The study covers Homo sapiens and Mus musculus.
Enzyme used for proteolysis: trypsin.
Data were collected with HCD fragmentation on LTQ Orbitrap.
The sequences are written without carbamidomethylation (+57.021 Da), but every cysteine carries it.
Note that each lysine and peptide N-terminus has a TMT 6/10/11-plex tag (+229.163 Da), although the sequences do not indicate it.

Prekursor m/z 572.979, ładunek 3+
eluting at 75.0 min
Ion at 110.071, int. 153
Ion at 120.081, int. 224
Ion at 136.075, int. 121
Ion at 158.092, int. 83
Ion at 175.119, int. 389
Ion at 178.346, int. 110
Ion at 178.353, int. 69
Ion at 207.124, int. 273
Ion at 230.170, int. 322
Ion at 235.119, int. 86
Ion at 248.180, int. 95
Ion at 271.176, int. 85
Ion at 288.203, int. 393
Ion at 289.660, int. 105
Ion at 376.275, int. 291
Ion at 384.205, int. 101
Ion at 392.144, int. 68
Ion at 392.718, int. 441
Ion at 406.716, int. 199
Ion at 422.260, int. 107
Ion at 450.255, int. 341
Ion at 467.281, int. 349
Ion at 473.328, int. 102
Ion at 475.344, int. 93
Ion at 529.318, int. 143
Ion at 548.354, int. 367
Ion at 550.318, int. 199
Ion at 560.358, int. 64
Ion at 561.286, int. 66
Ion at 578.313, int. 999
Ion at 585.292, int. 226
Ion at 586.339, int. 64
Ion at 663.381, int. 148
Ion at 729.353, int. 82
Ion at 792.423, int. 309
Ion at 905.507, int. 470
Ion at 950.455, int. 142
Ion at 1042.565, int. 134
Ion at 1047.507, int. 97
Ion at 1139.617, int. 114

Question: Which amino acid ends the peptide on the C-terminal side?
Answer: Arginine (R)

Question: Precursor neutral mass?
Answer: 1715.915 Da, which is the difference m/z − 1.00728 multiplied by 3.

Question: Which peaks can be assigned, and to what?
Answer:
- 175.119: y(1)
- 288.203: y(2)
- 548.354: y(4)
- 663.381: y(5)
- 792.423: y(6)
- 905.507: y(7)
- 1042.565: y(8)
- 1139.617: y(9)
- 450.255: b(2)
- 578.313: b(3)
- 406.716: b(5)^2
- 585.292: b(8)^2
- 158.092: y(1)-NH3
- 271.176: y(2)-NH3
- 561.286: b(3)-NH3
- 422.260: a(2)
- 550.318: a(3)
- 207.124: PH-CO internal
- 235.119: PH internal
- 392.144: EDF internal
- 110.071: imm H
- 120.081: imm F
- 136.075: imm Y
- 230.170: tag ion

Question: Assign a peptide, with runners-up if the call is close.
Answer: GYQPHLEDFLLR, almost certain, 99%